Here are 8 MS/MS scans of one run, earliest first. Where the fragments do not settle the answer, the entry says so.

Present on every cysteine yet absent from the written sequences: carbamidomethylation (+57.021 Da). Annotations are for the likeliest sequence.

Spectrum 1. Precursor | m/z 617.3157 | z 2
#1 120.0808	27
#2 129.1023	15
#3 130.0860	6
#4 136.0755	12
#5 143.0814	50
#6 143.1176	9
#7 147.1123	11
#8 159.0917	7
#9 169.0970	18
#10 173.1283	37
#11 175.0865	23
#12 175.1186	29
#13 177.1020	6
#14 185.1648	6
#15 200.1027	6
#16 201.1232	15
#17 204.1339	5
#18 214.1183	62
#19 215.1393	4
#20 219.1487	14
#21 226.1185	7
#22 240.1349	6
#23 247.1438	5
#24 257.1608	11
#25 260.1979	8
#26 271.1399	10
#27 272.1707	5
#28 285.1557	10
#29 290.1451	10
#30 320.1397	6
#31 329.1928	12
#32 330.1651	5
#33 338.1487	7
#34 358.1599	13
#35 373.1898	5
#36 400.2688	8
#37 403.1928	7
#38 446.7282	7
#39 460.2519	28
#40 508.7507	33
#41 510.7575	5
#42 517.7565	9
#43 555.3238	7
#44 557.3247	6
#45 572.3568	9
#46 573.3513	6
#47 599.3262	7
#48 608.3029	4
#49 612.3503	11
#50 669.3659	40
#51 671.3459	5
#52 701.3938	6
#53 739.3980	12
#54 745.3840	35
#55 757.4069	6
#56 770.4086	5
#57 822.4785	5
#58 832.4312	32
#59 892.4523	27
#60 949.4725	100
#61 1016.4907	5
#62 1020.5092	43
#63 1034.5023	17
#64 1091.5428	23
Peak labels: 175.1186 y1, 290.1451 y2, 460.2519 y4, 745.3840 y6, 892.4523 y7, 446.7282 y7++, 949.4725 y8, 1020.5092 y9, 510.7575 y9++, 1091.5428 y10, 143.0814 b2, 214.1183 b3, 285.1557 b4, 257.1608 a4, 608.3029 parent-H2O++, 200.1027 int. AAG, 271.1399 int. AAAG, 120.0808 immonium F
Assignment: AAAAGFEK(+27.99)GIDR (prob. 90%)
Modifications: formylation on K8; Elemental formula: C53H84N16O18; Observed mass: 1232.617 Da

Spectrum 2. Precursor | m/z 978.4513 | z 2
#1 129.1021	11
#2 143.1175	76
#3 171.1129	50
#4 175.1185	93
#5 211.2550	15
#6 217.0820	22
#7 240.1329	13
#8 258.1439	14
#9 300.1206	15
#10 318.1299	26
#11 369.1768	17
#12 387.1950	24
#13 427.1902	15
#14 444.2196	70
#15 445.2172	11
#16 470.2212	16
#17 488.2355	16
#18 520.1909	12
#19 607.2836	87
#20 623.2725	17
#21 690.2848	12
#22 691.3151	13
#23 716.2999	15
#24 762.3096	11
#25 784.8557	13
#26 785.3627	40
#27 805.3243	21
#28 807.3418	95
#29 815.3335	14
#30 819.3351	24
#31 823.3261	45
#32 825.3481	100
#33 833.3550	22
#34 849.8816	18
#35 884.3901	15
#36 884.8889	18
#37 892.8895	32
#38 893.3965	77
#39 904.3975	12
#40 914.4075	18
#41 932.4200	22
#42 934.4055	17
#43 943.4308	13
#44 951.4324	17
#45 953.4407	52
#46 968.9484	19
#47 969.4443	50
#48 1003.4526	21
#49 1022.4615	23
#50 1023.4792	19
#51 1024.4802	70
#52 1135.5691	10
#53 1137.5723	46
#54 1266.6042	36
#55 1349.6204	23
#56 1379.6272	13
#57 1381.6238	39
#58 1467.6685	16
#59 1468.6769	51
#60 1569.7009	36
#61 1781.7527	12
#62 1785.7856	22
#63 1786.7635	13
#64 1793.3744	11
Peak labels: 175.1185 y1, 444.2196 y4, 607.2836 y5, 825.3481 y6, 953.4407 y7, 1024.4802 y8, 1137.5723 y9, 1266.6042 y10, 1381.6238 y11, 691.3151 y11++, 1468.6769 y12, 849.8816 y14++, 1785.7856 y15, 893.3965 y15++, 171.1129 b2, 258.1439 b3, 488.2355 b5, 690.2848 b7, 819.3351 b8, 932.4200 b9, 1003.4526 b10, 1349.6204 b12, 1569.7009 b14, 785.3627 b14++, 427.1902 y4-NH3, 807.3418 y6-H2O, 884.3901 y15-H2O++, 884.8889 y15-NH3++, 934.4055 y16-NH3++, 240.1329 b3-H2O, 369.1768 b4-H2O, 470.2212 b5-H2O, 914.4075 b9-H2O, 143.1175 a2, 969.4443 parent-H2O++, 217.0820 int. SE, 300.1206 int. SET-H2O, 318.1299 int. SET
Assignment: AVSETSDELAKW(+31.99)YGPDR (prob. 90%)
Modifications: dioxidation on W12; Elemental formula: C84H126N22O32; Observed mass: 1954.888 Da

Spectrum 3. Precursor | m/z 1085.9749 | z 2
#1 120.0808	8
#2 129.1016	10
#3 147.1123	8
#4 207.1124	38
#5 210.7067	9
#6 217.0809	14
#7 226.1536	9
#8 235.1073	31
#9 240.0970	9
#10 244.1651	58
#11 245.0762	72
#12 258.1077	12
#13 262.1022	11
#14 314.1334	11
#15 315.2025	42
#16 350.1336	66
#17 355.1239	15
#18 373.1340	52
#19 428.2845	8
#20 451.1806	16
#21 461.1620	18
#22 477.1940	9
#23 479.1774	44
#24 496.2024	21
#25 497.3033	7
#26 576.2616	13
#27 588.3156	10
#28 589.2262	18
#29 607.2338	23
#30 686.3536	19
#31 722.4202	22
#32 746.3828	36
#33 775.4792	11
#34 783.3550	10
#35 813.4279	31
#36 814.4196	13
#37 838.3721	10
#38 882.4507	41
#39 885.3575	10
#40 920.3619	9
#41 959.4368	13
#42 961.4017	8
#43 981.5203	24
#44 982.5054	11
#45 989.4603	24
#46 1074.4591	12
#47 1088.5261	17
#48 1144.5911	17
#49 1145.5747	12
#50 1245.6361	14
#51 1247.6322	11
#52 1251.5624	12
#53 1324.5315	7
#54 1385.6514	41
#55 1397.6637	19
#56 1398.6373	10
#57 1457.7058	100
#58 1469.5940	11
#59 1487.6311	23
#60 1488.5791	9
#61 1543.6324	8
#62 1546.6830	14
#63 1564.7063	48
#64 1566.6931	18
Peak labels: 147.1123 y1, 244.1651 y2, 315.2025 y3, 428.2845 y4, 588.3156 y5, 989.4603 y8, 1088.5261 y9, 1564.7063 y13, 235.1073 b2, 350.1336 b3, 479.1774 b4, 607.2338 b5, 920.3619 b8, 129.1016 y1-H2O, 226.1536 y2-H2O, 838.3721 y14-NH3++, 461.1620 b4-H2O, 589.2262 b5-H2O, 207.1124 a2, 451.1806 a4, 314.1334 int. PDT, 355.1239 int. DEQ-H2O, 373.1340 int. DEQ, 477.1940 int. PDTY, 576.2616 int. PDTYV, 120.0808 immonium F
Assignment: SFDEQPDTYVCP(+15.99)QCIAPK (prob. 70%)
Observed mass: 2169.935 Da

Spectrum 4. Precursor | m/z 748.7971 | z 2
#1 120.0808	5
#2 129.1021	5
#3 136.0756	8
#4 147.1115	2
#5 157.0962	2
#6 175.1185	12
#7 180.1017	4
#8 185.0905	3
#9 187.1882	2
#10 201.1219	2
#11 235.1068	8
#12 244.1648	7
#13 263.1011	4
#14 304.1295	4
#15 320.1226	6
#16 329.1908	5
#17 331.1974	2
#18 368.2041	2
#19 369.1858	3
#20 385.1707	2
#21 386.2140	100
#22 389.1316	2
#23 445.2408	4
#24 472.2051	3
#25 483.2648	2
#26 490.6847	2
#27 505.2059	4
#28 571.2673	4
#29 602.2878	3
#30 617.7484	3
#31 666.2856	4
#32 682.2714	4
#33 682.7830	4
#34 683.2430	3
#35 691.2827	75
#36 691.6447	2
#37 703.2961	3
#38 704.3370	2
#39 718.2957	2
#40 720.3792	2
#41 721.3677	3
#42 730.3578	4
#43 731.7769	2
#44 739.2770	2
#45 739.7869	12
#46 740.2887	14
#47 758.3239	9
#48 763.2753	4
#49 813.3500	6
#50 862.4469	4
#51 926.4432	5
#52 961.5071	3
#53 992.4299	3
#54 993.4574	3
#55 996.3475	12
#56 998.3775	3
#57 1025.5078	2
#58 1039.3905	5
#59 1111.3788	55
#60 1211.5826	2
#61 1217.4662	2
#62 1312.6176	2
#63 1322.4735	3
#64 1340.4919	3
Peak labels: none made
Assignment: no peptide assigned
Observed mass: 1495.580 Da

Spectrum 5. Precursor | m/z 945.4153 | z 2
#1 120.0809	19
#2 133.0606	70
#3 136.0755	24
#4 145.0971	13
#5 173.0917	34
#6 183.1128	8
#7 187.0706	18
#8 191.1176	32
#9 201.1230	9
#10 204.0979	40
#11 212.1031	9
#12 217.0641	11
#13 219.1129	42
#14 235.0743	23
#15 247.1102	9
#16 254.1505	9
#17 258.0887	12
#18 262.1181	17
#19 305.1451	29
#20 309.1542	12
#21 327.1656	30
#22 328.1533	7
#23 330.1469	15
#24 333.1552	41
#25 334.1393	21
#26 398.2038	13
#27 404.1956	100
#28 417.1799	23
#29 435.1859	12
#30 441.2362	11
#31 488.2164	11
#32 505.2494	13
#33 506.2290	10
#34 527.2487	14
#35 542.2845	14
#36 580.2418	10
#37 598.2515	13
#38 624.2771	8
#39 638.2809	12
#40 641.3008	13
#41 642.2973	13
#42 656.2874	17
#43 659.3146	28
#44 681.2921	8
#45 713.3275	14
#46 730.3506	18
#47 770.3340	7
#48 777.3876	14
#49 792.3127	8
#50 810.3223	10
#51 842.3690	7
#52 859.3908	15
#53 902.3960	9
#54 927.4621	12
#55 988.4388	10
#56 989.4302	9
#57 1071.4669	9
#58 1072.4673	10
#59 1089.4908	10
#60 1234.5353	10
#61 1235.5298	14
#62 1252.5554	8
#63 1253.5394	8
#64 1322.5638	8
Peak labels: 133.0606 y1, 204.0979 y2, 305.1451 y3, 638.2809 y6, 902.3960 y8, 219.1129 b2, 333.1552 b3, 659.3146 b6, 730.3506 b7, 859.3908 b8, 988.4388 b9, 1089.4908 b10, 1252.5554 b11, 187.0706 y2-NH3, 641.3008 b6-H2O, 713.3275 b7-NH3, 842.3690 b8-NH3, 1071.4669 b10-H2O, 1072.4673 b10-NH3, 1234.5353 b11-H2O, 1235.5298 b11-NH3, 1322.5638 b12-NH3, 191.1176 a2, 145.0971 int. TA-CO, 173.0917 int. TA, 183.1128 int. VT-H2O, 201.1230 int. VT, 212.1031 int. NP, 217.0641 int. SM(+15.99)-H2O, 235.0743 int. SM(+15.99), 247.1102 int. M(+15.99)V, 262.1181 int. FN, 309.1542 int. PTQ-H2O, 327.1656 int. PTQ, 398.2038 int. PTQA, 527.2487 int. PTQAE, 656.2874 int. PTQAEE, 120.0809 immonium F, 136.0755 immonium Y
Assignment: AFNPTQAEETYSM(+15.99)VTAN (prob. 99%)
Modifications: oxidation on M13; Elemental formula: C80H120N20O31S; Observed mass: 1888.816 Da

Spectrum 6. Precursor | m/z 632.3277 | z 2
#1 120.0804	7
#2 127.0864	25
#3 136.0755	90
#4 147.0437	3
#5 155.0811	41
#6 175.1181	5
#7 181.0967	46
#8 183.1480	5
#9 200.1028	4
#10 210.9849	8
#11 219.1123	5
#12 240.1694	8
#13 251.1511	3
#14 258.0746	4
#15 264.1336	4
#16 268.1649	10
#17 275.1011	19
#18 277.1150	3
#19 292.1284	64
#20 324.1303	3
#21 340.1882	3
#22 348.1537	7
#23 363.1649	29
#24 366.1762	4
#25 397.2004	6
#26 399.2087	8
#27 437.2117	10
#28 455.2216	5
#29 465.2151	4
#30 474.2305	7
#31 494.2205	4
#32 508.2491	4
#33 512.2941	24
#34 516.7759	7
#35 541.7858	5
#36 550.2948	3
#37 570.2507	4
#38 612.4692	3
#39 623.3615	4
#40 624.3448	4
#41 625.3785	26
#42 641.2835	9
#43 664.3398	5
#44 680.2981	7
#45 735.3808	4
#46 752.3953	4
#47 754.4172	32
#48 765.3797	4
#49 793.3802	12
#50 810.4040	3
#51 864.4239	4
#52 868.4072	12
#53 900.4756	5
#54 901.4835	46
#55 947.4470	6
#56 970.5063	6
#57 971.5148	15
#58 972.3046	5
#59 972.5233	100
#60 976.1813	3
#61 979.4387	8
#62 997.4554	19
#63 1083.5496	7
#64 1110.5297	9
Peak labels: 175.1181 y1, 399.2087 y3, 512.2941 y4, 625.3785 y5, 754.4172 y6, 901.4835 y7, 972.5233 y8, 292.1284 b2, 363.1649 b3, 1083.5496 y9-NH3, 541.7858 y9-H2O++, 275.1011 b2-NH3, 264.1336 a2, 200.1028 int. QA, 219.1123 int. AF, 277.1150 int. FE, 348.1537 int. AFE, 120.0804 immonium F, 136.0755 immonium Y
Assignment: YQAFELIH(+15.99)AR (prob. 75%)
Observed mass: 1262.641 Da

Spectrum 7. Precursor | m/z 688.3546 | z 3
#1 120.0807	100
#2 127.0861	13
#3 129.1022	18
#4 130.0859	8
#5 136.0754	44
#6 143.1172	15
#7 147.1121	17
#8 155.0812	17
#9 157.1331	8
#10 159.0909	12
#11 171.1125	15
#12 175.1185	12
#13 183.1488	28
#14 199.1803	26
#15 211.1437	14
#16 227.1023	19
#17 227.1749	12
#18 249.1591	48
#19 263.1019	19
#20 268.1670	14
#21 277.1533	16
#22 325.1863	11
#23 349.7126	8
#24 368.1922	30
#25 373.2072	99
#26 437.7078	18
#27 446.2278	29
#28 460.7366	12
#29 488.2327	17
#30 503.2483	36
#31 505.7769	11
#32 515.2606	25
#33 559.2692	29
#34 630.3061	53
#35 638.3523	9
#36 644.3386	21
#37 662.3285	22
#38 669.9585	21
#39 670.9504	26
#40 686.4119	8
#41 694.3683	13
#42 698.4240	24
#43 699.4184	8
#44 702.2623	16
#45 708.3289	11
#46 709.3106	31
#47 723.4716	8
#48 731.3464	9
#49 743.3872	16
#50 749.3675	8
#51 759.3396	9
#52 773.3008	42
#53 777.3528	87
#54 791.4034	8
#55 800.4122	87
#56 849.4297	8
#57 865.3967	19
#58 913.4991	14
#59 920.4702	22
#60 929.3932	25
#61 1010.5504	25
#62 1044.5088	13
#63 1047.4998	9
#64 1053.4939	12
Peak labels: 147.1121 y1, 373.2072 y3, 488.2327 y4, 559.2692 y5, 630.3061 y6, 743.3872 y7, 800.4122 y8, 913.4991 y9, 1010.5504 y10, 505.7769 y10++, 277.1533 b2, 644.3386 b6, 791.4034 b7, 1053.4939 b9, 129.1022 y1-H2O, 130.0859 y1-NH3, 920.4702 b8-H2O, 460.7366 b8-H2O++, 249.1591 a2, 127.0861 int. PG-CO, 143.1172 int. LG-CO, 155.0812 int. PG, 171.1125 int. LG, 183.1488 int. PL-CO, 211.1437 int. PL, 227.1023 int. PE, 263.1019 int. FD, 368.1922 int. PGGK(+27.99), 515.2606 int. PGGK(+27.99)F, 662.3285 int. PGGK(+27.99)FF, 120.0807 immonium F, 136.0754 immonium Y
Assignment: LYPGGK(+27.99)FFDPLGLAADPEK (prob. 85%)
Modifications: formylation on K6; Elemental formula: C98H143N21O28; Observed mass: 2062.042 Da

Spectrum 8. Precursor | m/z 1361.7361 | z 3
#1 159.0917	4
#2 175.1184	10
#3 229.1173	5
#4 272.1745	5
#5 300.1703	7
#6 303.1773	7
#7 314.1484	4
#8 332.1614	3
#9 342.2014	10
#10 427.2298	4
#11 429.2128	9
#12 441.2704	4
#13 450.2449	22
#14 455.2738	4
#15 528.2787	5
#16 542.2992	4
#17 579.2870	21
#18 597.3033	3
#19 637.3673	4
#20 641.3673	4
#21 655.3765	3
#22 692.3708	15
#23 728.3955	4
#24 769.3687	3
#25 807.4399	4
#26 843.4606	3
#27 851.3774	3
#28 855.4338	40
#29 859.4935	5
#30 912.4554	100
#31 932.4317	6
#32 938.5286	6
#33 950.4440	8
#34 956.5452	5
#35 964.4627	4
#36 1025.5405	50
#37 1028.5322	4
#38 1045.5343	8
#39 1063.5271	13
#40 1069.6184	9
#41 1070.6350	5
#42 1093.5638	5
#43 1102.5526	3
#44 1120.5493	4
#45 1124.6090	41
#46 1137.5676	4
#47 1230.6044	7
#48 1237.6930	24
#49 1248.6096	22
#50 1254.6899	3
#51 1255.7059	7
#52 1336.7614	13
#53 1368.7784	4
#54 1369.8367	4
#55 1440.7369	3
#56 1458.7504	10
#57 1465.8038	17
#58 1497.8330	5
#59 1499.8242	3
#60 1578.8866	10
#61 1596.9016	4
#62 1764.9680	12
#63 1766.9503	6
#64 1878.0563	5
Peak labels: 175.1184 y1, 303.1773 y2, 450.2449 y3, 579.2870 y4, 692.3708 y5, 855.4338 y6, 912.4554 y7, 1025.5405 y8, 1124.6090 y9, 1237.6930 y10, 1336.7614 y11, 1465.8038 y12, 1578.8866 y13, 1764.9680 y14, 1878.0563 y15, 1368.7784 y23++, 229.1173 b2, 342.2014 b3, 441.2704 b4, 950.4440 b9, 1063.5271 b10, 1120.5493 b11, 1248.6096 b12, 1458.7504 b14, 1254.6899 y21-H2O++, 769.3687 b8-H2O, 932.4317 b9-H2O, 1230.6044 b12-H2O, 1440.7369 b14-H2O, 272.1745 int. IW-CO, 300.1703 int. IW, 314.1484 int. PFS-H2O, 332.1614 int. PFS, 429.2128 int. WIE, 528.2787 int. WIEV, 542.2992 int. IWIE, 655.3765 int. PLPFSI, 159.0917 immonium W
Assignment: VELVDGSSYLGQPLPFSISTLIWIEVLVIGYIEFQR with an M+2 precursor (prob. 99%)
Modifications: none; Elemental formula: C194H298N42O54; Observed mass: 4082.186 Da (M+2 peak)

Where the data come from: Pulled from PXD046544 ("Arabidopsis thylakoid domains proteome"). The sample is from Arabidopsis thaliana. Enzyme: trypsin. Precursors were fragmented using HCD; instrument: Q Exactive.